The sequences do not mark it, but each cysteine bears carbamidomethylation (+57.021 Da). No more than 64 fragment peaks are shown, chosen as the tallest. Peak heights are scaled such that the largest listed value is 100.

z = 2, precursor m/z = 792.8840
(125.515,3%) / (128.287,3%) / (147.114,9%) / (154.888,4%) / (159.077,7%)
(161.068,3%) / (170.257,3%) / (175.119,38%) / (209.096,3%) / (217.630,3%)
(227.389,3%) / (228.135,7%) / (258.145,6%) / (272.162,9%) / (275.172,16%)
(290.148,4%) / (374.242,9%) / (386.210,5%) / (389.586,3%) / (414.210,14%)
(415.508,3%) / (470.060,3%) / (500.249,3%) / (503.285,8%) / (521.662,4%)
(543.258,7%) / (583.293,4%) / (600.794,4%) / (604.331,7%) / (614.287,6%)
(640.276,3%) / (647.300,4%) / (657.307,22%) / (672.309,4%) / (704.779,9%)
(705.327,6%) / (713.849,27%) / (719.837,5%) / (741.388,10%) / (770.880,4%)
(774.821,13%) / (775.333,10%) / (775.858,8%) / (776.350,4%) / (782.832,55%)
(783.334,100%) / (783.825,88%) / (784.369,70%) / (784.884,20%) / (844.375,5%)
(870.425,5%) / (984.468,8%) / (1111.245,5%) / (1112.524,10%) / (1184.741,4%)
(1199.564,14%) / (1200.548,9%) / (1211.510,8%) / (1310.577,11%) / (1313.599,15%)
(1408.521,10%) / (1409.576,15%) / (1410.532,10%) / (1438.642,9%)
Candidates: {"SALNSQNEHTEVQK": 0.99}
Modified residues: none | Calculated mass: 1583.7540 Da | Matched intensity: 39% | Taxon: Schizosaccharomyces pombe | Order taken from the database: S1-A2
Identified fragments:
147.11 y1
275.17 y2
374.24 y3
503.29 y4
604.33 y5
741.39 y6
870.43 y7
984.47 y8
1112.52 y9
1199.56 y10
1313.60 y11
657.31 y11 2+
713.85 y12 2+
159.08 b2
272.16 b3
386.21 b4
844.38 b8
1211.51 b11
1310.58 b12
1438.64 b13
719.84 b13 2+
258.15 y2-NH3
705.33 y12-NH3 2+
583.29 b6-H2O
647.30 b12-NH3 2+
784.37 p-NH3 2+

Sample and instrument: Taxon: Schizosaccharomyces pombe. Conditions of this sample: strain: h- cwf28-TAP::KanMX4; genotype: Cwf28 C-terminally TAP-tagged; material: tandem affinity purification eluate from cells; treatment: bait: Cwf28-TAP; medium: YE + 5S, 32 °C; extract: tandem affinity purification, tryptic digest. Enzymatic digestion was performed using trypsin. These are HCD spectra acquired on LTQ Orbitrap Elite.